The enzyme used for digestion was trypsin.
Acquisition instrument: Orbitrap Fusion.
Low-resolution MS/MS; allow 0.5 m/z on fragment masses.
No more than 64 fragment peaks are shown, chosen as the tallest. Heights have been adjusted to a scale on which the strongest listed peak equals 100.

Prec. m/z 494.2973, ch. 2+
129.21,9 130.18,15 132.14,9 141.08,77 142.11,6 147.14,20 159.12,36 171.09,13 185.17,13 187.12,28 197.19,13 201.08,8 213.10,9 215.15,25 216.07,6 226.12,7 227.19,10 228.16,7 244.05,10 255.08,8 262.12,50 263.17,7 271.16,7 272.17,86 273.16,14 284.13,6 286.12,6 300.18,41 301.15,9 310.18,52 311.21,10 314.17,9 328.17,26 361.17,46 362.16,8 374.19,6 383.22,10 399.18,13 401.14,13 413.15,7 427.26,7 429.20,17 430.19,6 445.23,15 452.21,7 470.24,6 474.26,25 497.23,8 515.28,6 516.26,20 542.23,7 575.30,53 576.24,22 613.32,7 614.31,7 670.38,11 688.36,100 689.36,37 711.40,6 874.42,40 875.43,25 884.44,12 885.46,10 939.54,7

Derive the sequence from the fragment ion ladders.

Precursor m/z 494.2973, charge 2+, neutral mass 986.580 Da.

Stepping through the y ions from the C-terminus, beginning from water plus a proton (19.018):
y1 147.14: +128.12 = K/Q
y2 262.12: +114.98 = D
y3 361.17: +99.05 = V
y4 474.26: +113.09 = L/I
y5 575.30: +101.04 = T
y6 688.36: +113.06 = L/I
y7 874.42: +186.06 = W
Whole peptide (MH+) minus the last y ion: 113.17 = L/I

b series, N-terminal residue first, counted from a proton (1.007):
b2 300.18: +299.17 = possibly L/I + W
b3 413.15: +112.97 = L/I

The sequence assigned to this spectrum is IWLTLVDK, and its computed mass is 986.580 Da. Note that the steps do not separate L from I or K from Q.

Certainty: confident
Peak assignments:
147.14	y1
159.12	imm W
244.05	y2-18
262.12	y2
272.17	a2
300.18	b2
361.17	y3
362.16	y3 isotope
413.15	b3
474.26	y4
497.23	b4-17
575.30	y5
576.24	y5 isotope
670.38	y6-18
688.36	y6
689.36	y6 isotope
874.42	y7
875.43	y7 isotope